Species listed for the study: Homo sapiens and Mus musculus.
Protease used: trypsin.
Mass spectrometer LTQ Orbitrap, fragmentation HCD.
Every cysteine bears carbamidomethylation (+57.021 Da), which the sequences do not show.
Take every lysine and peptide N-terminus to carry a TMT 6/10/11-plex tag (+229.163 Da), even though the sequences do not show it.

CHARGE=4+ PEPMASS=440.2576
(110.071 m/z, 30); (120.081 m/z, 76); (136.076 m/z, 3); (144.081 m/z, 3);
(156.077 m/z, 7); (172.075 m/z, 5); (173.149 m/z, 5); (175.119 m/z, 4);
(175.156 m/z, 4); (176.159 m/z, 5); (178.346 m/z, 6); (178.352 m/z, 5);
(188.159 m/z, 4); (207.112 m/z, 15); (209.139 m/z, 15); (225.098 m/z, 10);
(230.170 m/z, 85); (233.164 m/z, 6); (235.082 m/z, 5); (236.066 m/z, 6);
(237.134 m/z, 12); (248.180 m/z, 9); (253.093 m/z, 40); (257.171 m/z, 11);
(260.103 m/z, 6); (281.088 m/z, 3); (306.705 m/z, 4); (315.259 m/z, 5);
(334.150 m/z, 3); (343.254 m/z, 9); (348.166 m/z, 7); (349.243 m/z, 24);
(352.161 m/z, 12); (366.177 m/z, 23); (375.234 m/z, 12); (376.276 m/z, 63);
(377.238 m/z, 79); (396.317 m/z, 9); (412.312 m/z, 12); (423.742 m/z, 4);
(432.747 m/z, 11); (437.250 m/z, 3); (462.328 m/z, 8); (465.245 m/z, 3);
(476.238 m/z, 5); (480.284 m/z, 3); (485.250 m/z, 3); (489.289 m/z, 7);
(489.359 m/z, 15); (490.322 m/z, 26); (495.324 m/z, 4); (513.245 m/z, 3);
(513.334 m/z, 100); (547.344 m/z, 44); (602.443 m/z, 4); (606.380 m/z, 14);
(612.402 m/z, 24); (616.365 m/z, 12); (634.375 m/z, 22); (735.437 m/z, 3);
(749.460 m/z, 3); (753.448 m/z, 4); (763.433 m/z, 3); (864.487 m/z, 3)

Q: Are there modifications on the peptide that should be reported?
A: None to report.

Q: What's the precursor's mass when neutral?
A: That works out to 1757.001 Da: (m/z − 1.00728) × 4.

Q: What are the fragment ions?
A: 376.28 (y1 +K), 513.33 (y2 +H), 257.17 (y2^2), 612.40 (y3 +V), 306.71 (y3^2), 749.46 (y4 +H), 375.23 (y4^2), 864.49 (y5 +D), 432.75 (y5^2), 489.29 (y6^2 +I), 377.24 (b1 +F), 490.32 (b2 +L), 547.34 (b3 +G), 634.38 (b4 +S), 495.32 (y2-H2O), 423.74 (y5-H2O^2), 480.28 (y6-H2O^2), 616.37 (b4-H2O), 763.43 (b5-H2O), 349.24 (a1), 462.33 (a2), 606.38 (a4), 209.14 (internal HV-CO), 225.10 (internal DH-CO), 237.13 (internal HV), 253.09 (internal DH), 352.16 (internal DHV), 366.18 (internal IDH), 465.25 (internal IDHV), 513.25 (internal FIDH), 110.07 (imm. H), 120.08 (imm. F), 230.17 (whole tag)

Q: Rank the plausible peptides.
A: FLGSFIDHVHK (prob. 99%)

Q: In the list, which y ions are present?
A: y1, y2, y3, y4, y5 and y6.

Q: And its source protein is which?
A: Meckelin (TMEM67, Q5HYA8, Homo sapiens), residues 880 to 890; the same sequence is also encoded elsewhere (other genes: 1).